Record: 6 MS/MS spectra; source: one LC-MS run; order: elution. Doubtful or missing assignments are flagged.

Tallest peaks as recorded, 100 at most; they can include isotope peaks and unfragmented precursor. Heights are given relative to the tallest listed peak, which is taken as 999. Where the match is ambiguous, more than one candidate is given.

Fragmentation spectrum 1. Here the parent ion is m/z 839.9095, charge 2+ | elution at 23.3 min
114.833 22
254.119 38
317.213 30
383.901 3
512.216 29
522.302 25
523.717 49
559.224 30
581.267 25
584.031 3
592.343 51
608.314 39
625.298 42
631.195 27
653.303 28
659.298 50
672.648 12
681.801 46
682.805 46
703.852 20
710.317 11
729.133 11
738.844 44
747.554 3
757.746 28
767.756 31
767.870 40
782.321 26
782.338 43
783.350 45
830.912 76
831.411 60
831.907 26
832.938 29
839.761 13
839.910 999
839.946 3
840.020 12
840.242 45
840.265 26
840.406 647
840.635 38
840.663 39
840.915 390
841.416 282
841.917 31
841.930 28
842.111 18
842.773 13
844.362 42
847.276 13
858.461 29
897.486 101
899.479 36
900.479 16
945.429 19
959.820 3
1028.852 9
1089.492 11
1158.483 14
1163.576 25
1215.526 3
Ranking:
1. LSGGGSGHEPAHAGFIGK [tentative]
Peak assignments:
317.213  y3
592.343  y6
625.298  a8
653.303  b8
681.801  b15++
782.338  b9
830.912  parent-H2O++
831.411  parent-H2O++ M+1
831.907  parent-H2O++ M+2
839.910  parent++
897.486  y9
1163.576  y11
1215.526  b14

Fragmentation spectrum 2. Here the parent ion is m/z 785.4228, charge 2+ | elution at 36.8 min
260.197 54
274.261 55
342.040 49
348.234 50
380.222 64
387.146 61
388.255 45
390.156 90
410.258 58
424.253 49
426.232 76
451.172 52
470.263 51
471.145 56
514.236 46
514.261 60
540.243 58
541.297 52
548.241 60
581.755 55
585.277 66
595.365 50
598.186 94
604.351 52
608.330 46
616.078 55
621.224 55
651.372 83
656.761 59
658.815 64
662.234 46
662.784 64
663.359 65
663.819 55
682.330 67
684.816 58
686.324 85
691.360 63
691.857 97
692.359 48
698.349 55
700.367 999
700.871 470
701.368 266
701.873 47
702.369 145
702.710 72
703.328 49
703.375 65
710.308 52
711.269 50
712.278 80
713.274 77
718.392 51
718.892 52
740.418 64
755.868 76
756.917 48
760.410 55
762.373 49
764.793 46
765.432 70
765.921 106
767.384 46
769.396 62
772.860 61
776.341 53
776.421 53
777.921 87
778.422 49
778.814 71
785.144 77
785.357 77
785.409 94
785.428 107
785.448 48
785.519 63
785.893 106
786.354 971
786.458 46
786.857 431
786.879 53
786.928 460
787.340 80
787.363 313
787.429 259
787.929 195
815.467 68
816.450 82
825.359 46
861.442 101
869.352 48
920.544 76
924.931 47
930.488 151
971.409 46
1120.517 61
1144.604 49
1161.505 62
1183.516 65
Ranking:
1. VAPSATLDIGLQQEK [doubtful]
Peak assignments:
426.232  b5
470.263  int PSATL
514.261  y4-H2O
608.330  y11++
691.360  y13-H2O++
691.857  y13-NH3++
692.359  y13-NH3++ M+1
700.367  y13++
700.871  y13++ M+1
701.368  y13++ M+2
701.873  y13++ M+3
776.421  parent-H2O++
785.428  parent++
815.467  y7
930.488  y8
1144.604  y10

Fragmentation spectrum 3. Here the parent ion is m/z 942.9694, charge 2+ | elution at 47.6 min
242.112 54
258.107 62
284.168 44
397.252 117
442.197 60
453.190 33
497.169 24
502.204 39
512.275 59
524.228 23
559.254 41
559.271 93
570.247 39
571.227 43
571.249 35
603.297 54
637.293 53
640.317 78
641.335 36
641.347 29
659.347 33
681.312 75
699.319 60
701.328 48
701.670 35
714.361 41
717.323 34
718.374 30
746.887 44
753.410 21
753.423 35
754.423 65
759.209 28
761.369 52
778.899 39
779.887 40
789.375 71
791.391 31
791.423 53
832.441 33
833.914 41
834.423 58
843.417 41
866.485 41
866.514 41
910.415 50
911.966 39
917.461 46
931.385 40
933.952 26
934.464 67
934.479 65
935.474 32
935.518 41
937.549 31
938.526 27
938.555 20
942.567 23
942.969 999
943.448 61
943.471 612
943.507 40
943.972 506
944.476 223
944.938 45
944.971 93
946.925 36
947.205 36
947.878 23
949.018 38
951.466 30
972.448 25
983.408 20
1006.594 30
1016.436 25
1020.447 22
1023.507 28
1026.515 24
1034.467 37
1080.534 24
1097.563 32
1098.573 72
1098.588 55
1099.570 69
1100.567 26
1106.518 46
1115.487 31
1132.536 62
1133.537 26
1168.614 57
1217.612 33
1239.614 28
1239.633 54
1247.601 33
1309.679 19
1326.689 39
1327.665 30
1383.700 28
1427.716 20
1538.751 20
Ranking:
1. SLEQTSAAC[+57.0215]ALLQDLHK [confident]
Bond coverage: 11 of 16
Peak assignments:
284.168  y2
397.252  y3
512.275  y4
559.271  b5
699.319  b7-H2O
714.361  y13++
717.323  b7
753.423  y6
833.914  y15-H2O++
834.423  y15-NH3++
866.514  y7
931.385  b9-NH3
933.952  parent-H2O++
934.464  parent-NH3++
937.549  y8
938.555  y8 M+1
942.969  parent++
943.471  parent++ M+1
943.972  parent++ M+2
944.476  parent++ M+3
1080.534  y9-NH3
1097.563  y9
1115.487  b11-NH3
1132.536  b11
1133.537  b11 M+1
1168.614  y10
1239.633  y11
1309.679  y12-NH3
1326.689  y12
1427.716  y13
1538.751  y14-NH3

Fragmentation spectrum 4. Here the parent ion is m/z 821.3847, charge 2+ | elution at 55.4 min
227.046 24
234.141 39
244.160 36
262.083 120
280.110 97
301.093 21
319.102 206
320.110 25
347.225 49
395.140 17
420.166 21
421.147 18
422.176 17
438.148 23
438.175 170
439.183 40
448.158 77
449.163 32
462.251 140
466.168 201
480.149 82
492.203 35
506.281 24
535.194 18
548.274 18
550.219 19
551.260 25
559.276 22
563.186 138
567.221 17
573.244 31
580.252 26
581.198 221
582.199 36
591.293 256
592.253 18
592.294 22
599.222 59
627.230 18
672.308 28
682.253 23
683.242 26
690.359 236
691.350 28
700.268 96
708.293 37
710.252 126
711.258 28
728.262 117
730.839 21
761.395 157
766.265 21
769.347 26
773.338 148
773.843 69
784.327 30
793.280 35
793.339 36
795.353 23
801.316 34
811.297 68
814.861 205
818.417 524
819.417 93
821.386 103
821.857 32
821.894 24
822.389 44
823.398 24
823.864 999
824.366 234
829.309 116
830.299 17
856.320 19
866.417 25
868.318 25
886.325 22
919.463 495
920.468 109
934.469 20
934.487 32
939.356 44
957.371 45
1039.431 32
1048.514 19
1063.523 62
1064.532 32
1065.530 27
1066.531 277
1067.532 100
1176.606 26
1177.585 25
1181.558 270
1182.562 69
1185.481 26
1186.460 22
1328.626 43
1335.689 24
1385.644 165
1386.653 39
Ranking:
1. C[+57.0215]FSALELDEAYVPK [doubtful]
Peak assignments:
244.160  y2
280.110  a2
395.140  b3
438.175  a4
439.183  a4 M+1
448.158  b4-H2O
449.163  b4-H2O M+1
466.168  b4
708.293  b6
821.386  parent++
821.894  parent++ M+1
822.389  parent++ M+2
934.487  y8
1063.523  y9
1064.532  y9 M+1
1065.530  y9 M+2
1176.606  y10

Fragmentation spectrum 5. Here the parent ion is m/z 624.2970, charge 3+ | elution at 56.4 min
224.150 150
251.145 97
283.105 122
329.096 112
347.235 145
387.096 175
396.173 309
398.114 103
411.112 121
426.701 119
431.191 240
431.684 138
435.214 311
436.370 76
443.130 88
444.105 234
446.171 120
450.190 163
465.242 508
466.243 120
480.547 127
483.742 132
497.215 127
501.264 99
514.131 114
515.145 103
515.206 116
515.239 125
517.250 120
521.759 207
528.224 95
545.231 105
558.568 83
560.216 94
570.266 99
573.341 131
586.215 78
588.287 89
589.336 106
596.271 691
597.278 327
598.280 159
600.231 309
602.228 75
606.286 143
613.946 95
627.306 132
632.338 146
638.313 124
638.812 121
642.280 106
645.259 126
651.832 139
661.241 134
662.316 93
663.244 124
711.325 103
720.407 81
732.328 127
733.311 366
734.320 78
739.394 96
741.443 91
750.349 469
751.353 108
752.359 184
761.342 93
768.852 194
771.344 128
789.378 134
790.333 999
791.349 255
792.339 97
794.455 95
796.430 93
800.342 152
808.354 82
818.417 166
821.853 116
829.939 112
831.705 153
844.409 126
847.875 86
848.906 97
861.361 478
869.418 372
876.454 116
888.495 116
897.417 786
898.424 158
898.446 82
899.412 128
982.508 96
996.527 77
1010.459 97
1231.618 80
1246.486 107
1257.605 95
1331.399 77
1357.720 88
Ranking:
1. DVLHMPGFLAGQ[-17.0265]C[+57.0215]DLSK [tentative]
Peak assignments:
347.235  y3
387.096  int Q[-17.0265]C[+57.0215]D
431.191  y8++
465.242  b4
466.243  b4 M+1
596.271  b5
597.278  b5 M+1
598.280  b5 M+2
638.313  y12++
638.812  y12++ M+1
733.311  y6
734.320  y6 M+1
750.349  b7
751.353  b7 M+1
790.333  y7
861.361  y8
869.418  y16-H2O++
897.417  b8
898.424  b8 M+1
1257.605  y12-H2O

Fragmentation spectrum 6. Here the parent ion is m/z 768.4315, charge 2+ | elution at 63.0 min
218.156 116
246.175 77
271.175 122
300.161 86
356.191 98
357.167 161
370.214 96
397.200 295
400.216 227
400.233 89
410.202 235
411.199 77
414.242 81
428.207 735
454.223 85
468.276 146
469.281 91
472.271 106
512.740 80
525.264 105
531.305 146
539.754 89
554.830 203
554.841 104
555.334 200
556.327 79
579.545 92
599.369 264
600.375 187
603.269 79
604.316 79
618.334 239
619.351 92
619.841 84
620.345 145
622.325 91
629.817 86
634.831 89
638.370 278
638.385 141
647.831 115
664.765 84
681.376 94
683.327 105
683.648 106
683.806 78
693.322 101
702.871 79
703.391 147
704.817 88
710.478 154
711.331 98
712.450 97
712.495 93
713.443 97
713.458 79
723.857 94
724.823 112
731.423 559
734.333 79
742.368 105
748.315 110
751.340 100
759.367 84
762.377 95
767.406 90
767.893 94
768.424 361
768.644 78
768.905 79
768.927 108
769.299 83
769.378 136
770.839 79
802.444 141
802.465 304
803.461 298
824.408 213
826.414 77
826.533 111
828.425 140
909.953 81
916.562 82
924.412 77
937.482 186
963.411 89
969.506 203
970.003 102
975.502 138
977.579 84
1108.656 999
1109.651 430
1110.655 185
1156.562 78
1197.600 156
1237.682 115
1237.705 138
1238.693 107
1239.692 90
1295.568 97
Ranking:
1. AAGVEPDAILKPELL [leaning]
Peak assignments:
400.216  a5
410.202  b5-H2O
428.207  b5
468.276  int LKPE
469.281  int LKPE M+1
525.264  b6
554.830  y10++
555.334  y10++ M+1
599.369  y5
600.375  y5 M+1
619.351  y11++
638.385  int PDAILK
683.327  a8
693.322  b8-H2O
702.871  b14++
711.331  b8
712.450  y6
713.458  y6 M+1
824.408  b9
937.482  b10
1108.656  y10
1109.651  y10 M+1
1110.655  y10 M+2
1237.705  y11

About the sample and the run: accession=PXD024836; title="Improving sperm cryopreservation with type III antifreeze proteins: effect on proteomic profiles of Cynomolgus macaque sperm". Sample conditions: organism: Macaca fascicularis; material: sperm. Protease for the digest: trypsin. Data were collected on timsTOF Pro.